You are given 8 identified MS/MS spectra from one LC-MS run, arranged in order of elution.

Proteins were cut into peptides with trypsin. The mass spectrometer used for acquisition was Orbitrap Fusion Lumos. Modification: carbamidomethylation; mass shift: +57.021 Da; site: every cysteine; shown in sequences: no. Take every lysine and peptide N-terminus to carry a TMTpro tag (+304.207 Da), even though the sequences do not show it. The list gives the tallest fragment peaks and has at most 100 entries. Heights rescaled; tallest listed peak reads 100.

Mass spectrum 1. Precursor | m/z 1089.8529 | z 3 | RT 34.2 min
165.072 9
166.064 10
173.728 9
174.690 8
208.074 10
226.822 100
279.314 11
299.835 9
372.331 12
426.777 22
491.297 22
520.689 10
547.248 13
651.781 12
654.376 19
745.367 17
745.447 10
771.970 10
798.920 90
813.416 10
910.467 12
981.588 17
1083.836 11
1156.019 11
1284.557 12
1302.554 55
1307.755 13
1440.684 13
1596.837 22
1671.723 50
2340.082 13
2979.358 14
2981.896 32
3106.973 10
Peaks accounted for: 547.248 = y5, 1302.554 = y12, 651.781 = y12^2+, 1671.723 = y16, 426.777 = b2^2+ +KD, 981.588 = b3 +E, 491.297 = b3^2+, 1307.755 = b6 +PTQ, 654.376 = b6^2+, 1596.837 = b9 +SSD, 798.920 = b9^2+, 1284.557 = y12-H2O, 910.467 = b12-H2O^2+
Top hit: KDEPTQSSDPGSQPNSEEQAGGEER
Posterior probability: 90%

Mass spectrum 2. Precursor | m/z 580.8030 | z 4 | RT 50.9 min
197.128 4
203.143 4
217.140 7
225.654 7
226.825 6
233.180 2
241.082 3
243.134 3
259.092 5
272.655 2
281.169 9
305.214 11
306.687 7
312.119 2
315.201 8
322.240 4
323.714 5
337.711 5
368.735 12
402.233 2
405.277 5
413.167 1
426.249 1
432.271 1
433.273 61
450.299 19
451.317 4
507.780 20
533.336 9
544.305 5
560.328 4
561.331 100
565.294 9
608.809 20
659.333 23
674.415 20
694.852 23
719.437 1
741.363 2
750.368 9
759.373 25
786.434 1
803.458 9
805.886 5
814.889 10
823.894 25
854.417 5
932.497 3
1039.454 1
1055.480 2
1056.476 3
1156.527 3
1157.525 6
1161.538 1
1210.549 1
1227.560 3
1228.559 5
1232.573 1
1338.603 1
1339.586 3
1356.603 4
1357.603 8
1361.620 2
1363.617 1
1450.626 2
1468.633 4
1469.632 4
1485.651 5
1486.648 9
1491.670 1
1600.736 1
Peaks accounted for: 451.317 = y1 +K, 368.735 = y3^2+ +RE, 426.249 = y4^2+ +D, 507.780 = y5^2+ +Y, 565.294 = y6^2+ +D, 608.809 = y7^2+ +S, 659.333 = y8^2+ +T, 694.852 = y9^2+ +A, 759.373 = y10^2+ +E, 823.894 = y11^2+ +E, 433.273 = b1 +Q, 561.331 = b2 +Q, 674.415 = b3 +I, 803.458 = b4 +E, 932.497 = b5 +E, 719.437 = y3-NH3, 750.368 = y10-H2O^2+, 814.889 = y11-H2O^2+, 544.305 = b2-NH3, 786.434 = b4-NH3, 405.277 = a1, 533.336 = a2, 241.082 = internal EE-H2O, 243.134 = internal IE, 259.092 = internal EE, 305.214 = whole tag
Top hit: QQIEEATSDYDREK
Posterior probability: 99%

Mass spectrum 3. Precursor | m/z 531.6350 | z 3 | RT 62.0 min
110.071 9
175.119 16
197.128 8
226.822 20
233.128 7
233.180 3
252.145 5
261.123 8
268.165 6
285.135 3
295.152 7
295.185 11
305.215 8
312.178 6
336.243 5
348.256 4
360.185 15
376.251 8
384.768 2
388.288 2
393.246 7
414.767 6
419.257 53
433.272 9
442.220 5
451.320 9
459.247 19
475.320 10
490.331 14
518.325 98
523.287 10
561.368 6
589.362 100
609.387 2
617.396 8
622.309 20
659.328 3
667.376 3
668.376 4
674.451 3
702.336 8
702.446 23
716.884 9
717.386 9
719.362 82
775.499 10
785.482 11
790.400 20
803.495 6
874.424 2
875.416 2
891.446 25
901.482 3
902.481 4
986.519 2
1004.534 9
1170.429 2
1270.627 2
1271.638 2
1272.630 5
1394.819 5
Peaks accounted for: 175.119 = y1 +R, 312.178 = y2 +H, 459.247 = y3 +F, 622.309 = y4 +Y, 719.362 = y5 +P, 360.185 = y5^2+, 790.400 = y6 +A, 891.446 = y7 +T, 1004.534 = y8 +L, 419.257 = b1 +N, 518.325 = b2 +V, 589.362 = b3 +A, 702.446 = b4 +L, 803.495 = b5 +T, 295.152 = y2-NH3, 442.220 = y3-NH3, 702.336 = y5-NH3, 874.424 = y7-NH3, 986.519 = y8-H2O, 785.482 = b5-H2O, 490.331 = a2, 561.368 = a3, 674.451 = a4, 775.499 = a5, 233.128 = internal PY-CO, 261.123 = internal PY, 285.135 = internal FH, 110.071 = H immonium, 305.215 = whole tag
Top hit: NVALTAPYFHR
Posterior probability: 99%

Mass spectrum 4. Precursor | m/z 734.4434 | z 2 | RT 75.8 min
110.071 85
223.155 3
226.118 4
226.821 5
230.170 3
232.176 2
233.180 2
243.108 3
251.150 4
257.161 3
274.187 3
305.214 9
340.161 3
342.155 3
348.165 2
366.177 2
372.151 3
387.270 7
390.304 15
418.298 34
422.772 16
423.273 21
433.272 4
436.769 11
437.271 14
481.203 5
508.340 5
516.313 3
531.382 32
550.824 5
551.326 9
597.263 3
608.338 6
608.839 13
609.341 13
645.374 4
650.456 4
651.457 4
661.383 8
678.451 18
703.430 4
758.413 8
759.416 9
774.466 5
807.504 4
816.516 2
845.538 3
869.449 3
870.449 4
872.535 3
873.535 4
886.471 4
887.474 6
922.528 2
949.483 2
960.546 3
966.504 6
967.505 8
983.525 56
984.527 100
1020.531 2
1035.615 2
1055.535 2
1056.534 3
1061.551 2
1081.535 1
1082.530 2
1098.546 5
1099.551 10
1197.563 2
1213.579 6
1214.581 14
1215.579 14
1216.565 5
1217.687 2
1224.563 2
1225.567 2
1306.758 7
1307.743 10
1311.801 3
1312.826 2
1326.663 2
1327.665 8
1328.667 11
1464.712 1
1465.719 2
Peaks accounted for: 508.340 = y2 +GK, 807.504 = y4 +LW, 922.528 = y5 +D, 1035.615 = y6 +L, 433.272 = b1 +Q, 661.383 = b3 +LD, 774.466 = b4 +L, 960.546 = b5 +W, 305.214 = whole tag
Top hit: QLDLWGK
Posterior probability: 90%
Probable co-eluting peptide: ILFGHLDDPQNQELVR (3+, m/z 733.40): 274.187 = y2, 387.270 = y3, 516.313 = y4, 531.382 = b2, 678.451 = b3, 758.413 = y6, 872.535 = b5, 886.471 = y7, 983.525 = y8, 1098.546 = y9, 1213.579 = y10, 1326.663 = y11

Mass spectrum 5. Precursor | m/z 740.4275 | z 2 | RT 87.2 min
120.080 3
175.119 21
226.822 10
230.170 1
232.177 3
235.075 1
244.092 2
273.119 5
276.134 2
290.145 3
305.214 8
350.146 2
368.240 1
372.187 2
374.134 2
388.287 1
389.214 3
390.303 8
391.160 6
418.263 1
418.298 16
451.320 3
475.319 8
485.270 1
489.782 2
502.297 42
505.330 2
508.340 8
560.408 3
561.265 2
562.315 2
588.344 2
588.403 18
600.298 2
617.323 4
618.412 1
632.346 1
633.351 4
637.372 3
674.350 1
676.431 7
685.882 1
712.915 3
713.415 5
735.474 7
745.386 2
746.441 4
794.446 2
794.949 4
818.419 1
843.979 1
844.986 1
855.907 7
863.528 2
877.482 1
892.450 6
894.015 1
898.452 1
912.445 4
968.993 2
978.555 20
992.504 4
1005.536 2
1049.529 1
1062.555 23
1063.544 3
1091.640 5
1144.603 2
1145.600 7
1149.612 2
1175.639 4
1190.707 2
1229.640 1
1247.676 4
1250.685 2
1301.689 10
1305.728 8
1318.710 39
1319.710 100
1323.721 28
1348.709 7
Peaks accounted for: 175.119 = y1 +R, 290.145 = y2 +D, 389.214 = y3 +V, 502.297 = y4 +L, 617.323 = y5 +D, 745.386 = y6 +Q, 892.450 = y7 +F, 1005.536 = y8 +I, 1062.555 = y9 +G, 418.298 = b1 +I, 475.319 = b2 +G, 588.403 = b3 +I, 735.474 = b4 +F, 863.528 = b5 +Q, 978.555 = b6 +D, 1091.640 = b7 +L, 1190.707 = b8 +V, 1305.728 = b9 +D, 273.119 = y2-NH3, 372.187 = y3-NH3, 485.270 = y4-NH3, 600.298 = y5-NH3, 390.303 = a1, 560.408 = a3, 391.160 = internal FQD, 120.080 = F immonium, 305.214 = whole tag
Top hit: IGIFQDLVDR
Posterior probability: 99%

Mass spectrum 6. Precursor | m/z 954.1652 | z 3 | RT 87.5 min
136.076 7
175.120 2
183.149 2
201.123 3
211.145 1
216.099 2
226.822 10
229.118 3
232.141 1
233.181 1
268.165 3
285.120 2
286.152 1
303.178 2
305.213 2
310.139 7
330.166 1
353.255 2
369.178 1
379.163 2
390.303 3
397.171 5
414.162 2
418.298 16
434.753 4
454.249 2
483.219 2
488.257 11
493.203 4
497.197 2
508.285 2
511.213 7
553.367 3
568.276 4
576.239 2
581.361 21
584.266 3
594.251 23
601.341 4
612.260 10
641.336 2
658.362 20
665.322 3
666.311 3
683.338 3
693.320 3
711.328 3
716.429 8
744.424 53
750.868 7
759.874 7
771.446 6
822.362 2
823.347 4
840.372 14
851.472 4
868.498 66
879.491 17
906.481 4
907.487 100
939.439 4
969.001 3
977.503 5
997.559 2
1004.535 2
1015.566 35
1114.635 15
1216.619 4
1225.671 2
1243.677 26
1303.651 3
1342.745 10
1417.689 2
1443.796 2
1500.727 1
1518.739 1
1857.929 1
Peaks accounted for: 175.120 = y1 +R, 232.141 = y2 +G, 303.178 = y3 +A, 488.257 = y5 +GQ, 601.341 = y6 +I, 658.362 = y7 +G, 771.446 = y8 +I, 868.498 = y9 +P, 434.753 = y9^2+, 1015.566 = y10 +F, 508.285 = y10^2+, 1114.635 = y11 +V, 1243.677 = y12 +E, 1342.745 = y13 +V, 1443.796 = y14 +T, 977.503 = y19^2+, 418.298 = b1 +L, 581.361 = b2 +Y, 744.424 = b3 +Y, 907.487 = b4 +Y, 1004.535 = b5 +P, 1216.619 = b7 +PD, 1303.651 = b8 +S, 1417.689 = b9 +N, 1518.739 = b10 +T, 286.152 = y3-NH3, 641.336 = y7-NH3, 851.472 = y9-NH3, 1225.671 = y12-H2O, 1500.727 = b10-H2O, 390.303 = a1, 553.367 = a2, 716.429 = a3, 879.491 = a4, 183.149 = internal PI-CO, 201.123 = internal TV, 211.145 = internal PI, 216.099 = internal NT, 229.118 = internal VE, 268.165 = internal PIG, 310.139 = internal PPD, 330.166 = internal TVE, 397.171 = internal PPDS, 414.162 = internal PDSN, 511.213 = internal PPDSN, 612.260 = internal PPDSNT, 136.076 = Y immonium, 305.213 = whole tag
Top hit: LYYYPPDSNTVEVFPIGIGQAGR
Posterior probability: 99%

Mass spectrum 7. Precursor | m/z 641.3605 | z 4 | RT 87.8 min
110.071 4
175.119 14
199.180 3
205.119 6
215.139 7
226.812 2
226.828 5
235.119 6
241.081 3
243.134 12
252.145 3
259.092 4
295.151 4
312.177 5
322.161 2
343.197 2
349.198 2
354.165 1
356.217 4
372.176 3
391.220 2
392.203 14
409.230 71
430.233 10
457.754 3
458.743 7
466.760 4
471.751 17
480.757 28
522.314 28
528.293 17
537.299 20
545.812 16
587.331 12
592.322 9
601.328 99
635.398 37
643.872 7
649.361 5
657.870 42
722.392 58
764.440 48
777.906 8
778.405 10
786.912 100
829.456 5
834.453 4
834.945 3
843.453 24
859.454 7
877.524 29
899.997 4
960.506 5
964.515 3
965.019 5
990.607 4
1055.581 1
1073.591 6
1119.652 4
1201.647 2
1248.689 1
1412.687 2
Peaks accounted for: 175.119 = y1 +R, 312.177 = y2 +H, 409.230 = y3 +P, 205.119 = y3^2+, 522.314 = y4 +L, 635.398 = y5 +L, 764.440 = y6 +E, 877.524 = y7 +L, 990.607 = y8 +I, 1119.652 = y9 +E, 1248.689 = y10 +E, 859.454 = b5, 430.233 = b5^2+, 960.506 = b6 +T, 480.757 = b6^2+, 1073.591 = b7 +L, 537.299 = b7^2+, 1201.647 = b8 +Q, 601.328 = b8^2+, 657.870 = b9^2+ +I, 786.912 = b11^2+ +EE, 843.453 = b12^2+ +I, 899.997 = b13^2+ +L, 964.515 = b14^2+ +E, 295.151 = y2-NH3, 391.220 = y3-H2O, 392.203 = y3-NH3, 471.751 = b6-H2O^2+, 1055.581 = b7-H2O, 528.293 = b7-H2O^2+, 592.322 = b8-H2O^2+, 649.361 = b9-NH3^2+, 777.906 = b11-H2O^2+, 778.405 = b11-NH3^2+, 834.453 = b12-H2O^2+, 834.945 = b12-NH3^2+, 215.139 = internal TL, 235.119 = internal PH, 241.081 = internal EE-H2O, 243.134 = internal IE, 259.092 = internal EE, 343.197 = internal TLQ, 354.165 = internal IEE-H2O, 356.217 = internal EIL, 372.176 = internal IEE, 110.071 = H immonium, 965.019 = b14^2+ iso1
Top hit: TTNTHTLQIEEILELLPHR
Posterior probability: 99%

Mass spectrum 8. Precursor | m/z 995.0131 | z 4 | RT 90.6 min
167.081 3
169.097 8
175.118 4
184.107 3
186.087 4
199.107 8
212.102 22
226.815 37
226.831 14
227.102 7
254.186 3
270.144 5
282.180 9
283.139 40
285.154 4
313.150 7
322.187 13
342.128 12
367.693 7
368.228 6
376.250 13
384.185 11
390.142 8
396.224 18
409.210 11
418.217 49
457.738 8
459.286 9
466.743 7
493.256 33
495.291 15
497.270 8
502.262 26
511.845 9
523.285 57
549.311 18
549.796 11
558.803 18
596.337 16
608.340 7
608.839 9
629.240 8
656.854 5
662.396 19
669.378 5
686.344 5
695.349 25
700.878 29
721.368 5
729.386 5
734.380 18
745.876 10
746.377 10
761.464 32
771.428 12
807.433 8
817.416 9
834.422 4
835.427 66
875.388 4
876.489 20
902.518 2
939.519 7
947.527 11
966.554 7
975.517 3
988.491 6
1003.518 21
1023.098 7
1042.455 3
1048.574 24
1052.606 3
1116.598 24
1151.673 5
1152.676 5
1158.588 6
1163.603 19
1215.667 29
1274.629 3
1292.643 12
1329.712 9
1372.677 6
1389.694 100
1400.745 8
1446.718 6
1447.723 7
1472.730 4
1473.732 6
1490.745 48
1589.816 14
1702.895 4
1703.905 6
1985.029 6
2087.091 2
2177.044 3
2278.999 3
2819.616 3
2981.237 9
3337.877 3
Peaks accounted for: 175.118 = y1 +R, 322.187 = y2 +F, 549.311 = y4 +NI, 662.396 = y5 +L, 761.464 = y6 +V, 876.489 = y7 +D, 947.527 = y8 +A, 1048.574 = y9 +T, 1163.603 = y10 +D, 1292.643 = y11 +E, 1389.694 = y12 +P, 695.349 = y12^2+, 1490.745 = y13 +T, 745.876 = y13^2+, 1589.816 = y14 +V, 1702.895 = y15 +L, 1985.029 = y18 +PNA, 376.250 = b1 +A, 523.285 = b2 +M(ox), 734.380 = b4 +PN, 835.427 = b5 +T, 1003.518 = b7 +PA, 1116.598 = b8 +L, 1215.667 = b9 +V, 1329.712 = b10 +N, 1400.745 = b11 +A, 1274.629 = y11-H2O, 1372.677 = y12-NH3, 686.344 = y12-H2O^2+, 1472.730 = y13-H2O, 459.286 = b2-CH4SO, 771.428 = b5-CH4SO, 817.416 = b5-H2O, 939.519 = b7-CH4SO, 1052.606 = b8-CH4SO, 1151.673 = b9-CH4SO, 495.291 = a2, 807.433 = a5, 975.517 = a7, 169.097 = internal PA, 184.107 = internal PN-CO, 186.087 = internal NA, 199.107 = internal TP, 212.102 = internal PN, 227.102 = internal PE, 270.144 = internal TPA, 282.180 = internal PAL, 283.139 = internal PNA, 285.154 = internal VNA, 313.150 = internal PNT, 342.128 = internal PED, 384.185 = internal NTPA, 390.142 = internal NAGM(ox), 396.224 = internal PNAL, 596.337 = internal PNALVT, 629.240 = internal PEDTAD, 746.377 = y13^2+ iso1, 1152.676 = b9-CH4SO iso1, 1473.732 = y13-H2O iso1, 1703.905 = y15 iso1
Top hit: AM(ox)PNTPALVNAGM(ox)TSVTPNALVTPEDTADVLNIFR
Posterior probability: 99%